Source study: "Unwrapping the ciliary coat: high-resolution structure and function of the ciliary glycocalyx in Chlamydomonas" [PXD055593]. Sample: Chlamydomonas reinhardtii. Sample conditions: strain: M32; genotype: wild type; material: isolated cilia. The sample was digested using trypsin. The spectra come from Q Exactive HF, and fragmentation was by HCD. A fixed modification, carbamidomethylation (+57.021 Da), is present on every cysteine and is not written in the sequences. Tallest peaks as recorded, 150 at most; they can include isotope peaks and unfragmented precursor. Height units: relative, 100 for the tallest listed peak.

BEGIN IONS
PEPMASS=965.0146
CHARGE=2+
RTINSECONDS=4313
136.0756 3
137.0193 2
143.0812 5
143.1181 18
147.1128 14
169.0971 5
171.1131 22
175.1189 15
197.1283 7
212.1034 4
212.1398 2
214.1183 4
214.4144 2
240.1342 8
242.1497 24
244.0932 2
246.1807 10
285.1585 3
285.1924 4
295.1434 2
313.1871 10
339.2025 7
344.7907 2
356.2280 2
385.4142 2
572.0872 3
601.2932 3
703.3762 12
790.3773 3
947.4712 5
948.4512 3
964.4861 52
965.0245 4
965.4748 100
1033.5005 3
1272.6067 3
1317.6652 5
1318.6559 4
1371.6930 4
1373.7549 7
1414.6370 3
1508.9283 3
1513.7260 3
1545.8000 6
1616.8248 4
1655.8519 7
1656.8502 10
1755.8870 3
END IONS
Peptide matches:
- AVAAAGDYTGRPGSAPAAVVK, 0.90
Theoretical neutral mass: 1928.0116 Da | Cleavages seen: 9 of 20 | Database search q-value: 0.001 | Protein: Flagellar associated protein (CHLRE_05g245701v5, A0A2K3DS96) | Location: 551-571 | Organism: Chlamydomonas reinhardtii
Marked peaks: b3 = 242.1497, b2 = 171.1131, a2 = 143.1181, y1 = 147.1128, y2 = 246.1807, b4 = 313.1871, internal APA = 240.1342, internal PAAV = 339.2025, y14 = 1373.7549, y16 = 1545.8000, internal AP = 169.0971, internal AA = 143.0812, y17 = 1616.8248, a4 = 285.1924, internal AAA = 214.1183, b17 = 1513.7260, b11 = 1033.5005, imm. Y = 136.0756, internal AGD = 244.0932